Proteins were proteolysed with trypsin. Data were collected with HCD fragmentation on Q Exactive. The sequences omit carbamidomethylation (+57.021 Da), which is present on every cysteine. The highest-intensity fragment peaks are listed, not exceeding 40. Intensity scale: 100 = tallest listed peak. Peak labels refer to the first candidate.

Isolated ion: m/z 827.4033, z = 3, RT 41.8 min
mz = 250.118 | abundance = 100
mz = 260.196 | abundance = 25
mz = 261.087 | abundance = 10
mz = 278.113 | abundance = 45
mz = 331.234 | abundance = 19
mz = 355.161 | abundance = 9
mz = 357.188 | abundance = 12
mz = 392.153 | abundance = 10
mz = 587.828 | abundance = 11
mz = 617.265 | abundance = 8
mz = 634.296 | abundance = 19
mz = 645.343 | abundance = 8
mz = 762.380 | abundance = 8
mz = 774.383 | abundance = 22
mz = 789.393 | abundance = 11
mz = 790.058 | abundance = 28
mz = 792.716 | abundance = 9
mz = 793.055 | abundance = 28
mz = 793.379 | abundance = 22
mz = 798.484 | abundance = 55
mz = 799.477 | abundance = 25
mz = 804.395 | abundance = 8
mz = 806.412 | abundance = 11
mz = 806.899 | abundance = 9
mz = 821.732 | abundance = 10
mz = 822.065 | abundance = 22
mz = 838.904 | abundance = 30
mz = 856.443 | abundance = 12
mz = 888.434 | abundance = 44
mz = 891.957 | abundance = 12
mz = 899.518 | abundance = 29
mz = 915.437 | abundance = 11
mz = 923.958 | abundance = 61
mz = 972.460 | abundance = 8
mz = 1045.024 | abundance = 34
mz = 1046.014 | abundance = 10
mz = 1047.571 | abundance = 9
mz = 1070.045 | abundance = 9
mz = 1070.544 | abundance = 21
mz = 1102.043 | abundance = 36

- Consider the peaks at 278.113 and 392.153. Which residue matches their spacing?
  They sit 114.040 apart, and that matches asparagine (N) (residue mass 114.043).

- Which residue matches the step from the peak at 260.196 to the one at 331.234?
  Gap of 71.038 observed, consistent with residue mass 71.037 for alanine (A).

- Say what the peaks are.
  260.196: y2, 331.234: y3, 899.518: y8, 587.828: y10 2+, 645.343: y11 2+, 774.383: y13 2+, 838.904: y14 2+, 888.434: y15 2+, 923.958: y16 2+, 1045.024: y17 2+, 1102.043: y18 2+, 789.393: y19 3+, 278.113: b2, 392.153: b3, 634.296: b4, 804.395: b6, 856.443: y15-CH4SO 2+, 891.957: y16-CH4SO 2+, 1070.045: y18-CH4SO 2+, 261.087: b2-NH3, 617.265: b4-NH3, 915.437: b7-H2O, 250.118: a2, 821.732: p-NH3 3+, 355.161: internal PEQ, 357.188: internal NK(+114.04), 822.065: p-NH3 3+ isotope, 1070.544: y18-CH4SO 2+ isotope

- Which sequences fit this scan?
  NYNK(+114.04)AVEEEDKM(+15.99)TPEQLAIK
Estimated probability: 0.99